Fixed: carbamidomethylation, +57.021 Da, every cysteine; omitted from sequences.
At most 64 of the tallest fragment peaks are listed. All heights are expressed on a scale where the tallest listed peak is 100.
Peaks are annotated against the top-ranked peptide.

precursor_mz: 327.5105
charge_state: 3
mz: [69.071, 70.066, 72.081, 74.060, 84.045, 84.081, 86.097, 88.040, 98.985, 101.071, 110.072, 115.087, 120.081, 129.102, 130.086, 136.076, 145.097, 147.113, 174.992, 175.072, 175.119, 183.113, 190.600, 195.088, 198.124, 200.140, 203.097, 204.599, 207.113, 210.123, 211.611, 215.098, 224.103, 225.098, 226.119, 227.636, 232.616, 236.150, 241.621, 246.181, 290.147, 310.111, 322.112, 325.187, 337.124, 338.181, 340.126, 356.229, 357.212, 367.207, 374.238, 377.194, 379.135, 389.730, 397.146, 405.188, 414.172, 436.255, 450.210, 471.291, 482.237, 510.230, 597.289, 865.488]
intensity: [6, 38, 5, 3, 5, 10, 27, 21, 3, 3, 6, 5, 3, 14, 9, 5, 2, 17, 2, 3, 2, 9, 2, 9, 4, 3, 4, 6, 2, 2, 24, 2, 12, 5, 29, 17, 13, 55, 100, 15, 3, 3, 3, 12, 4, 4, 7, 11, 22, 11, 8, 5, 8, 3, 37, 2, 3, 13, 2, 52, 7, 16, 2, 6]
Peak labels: 147.113 (y1), 74.060 (y1²⁺), 246.181 (y2), 374.238 (y3), 471.291 (y4), 236.150 (y4²⁺), 389.730 (y7²⁺), 865.488 (y8), 340.126 (b3), 397.146 (b4), 510.230 (b5), 129.102 (y1-H2O), 130.086 (y1-NH3), 356.229 (y3-H2O), 357.212 (y3-NH3), 227.636 (y4-NH3²⁺), 322.112 (b3-H2O), 379.135 (b4-H2O), 88.040 (a1), 175.072 (a2), 482.237 (a5), 195.088 (internal-HG), 198.124 (internal-PQ-CO), 225.098 (internal-SH), 226.119 (internal-PQ), 325.187 (internal-PQV), 70.066 (imm(P)), 72.081 (imm(V)), 84.045 (imm(Q-NH3)), 84.081 (imm(K-NH3)), 86.097 (imm(L/I)), 101.071 (imm(Q)), 110.072 (imm(H))
Potential peptides:
* DSHGIPQVK, high, 99%
Mods: none
Calculated monoisotopic mass: 979.5087 Da
Mass error: +1.0 ppm
Explained intensity: 66%
Bonds covered: 8 of 8
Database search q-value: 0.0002
Observed mass: 979.510 Da

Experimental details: Sampled organism(s): Arabidopsis thaliana. Sample details: strain: Col-0; material: root; treatment: biotin 150 µM, 1 h; extract: streptavidin pull-down of biotinylated proteins. Protease used: trypsin. Spectrometer: Q Exactive HF. Charge deconvolution was applied to those fragments whose charge was readable.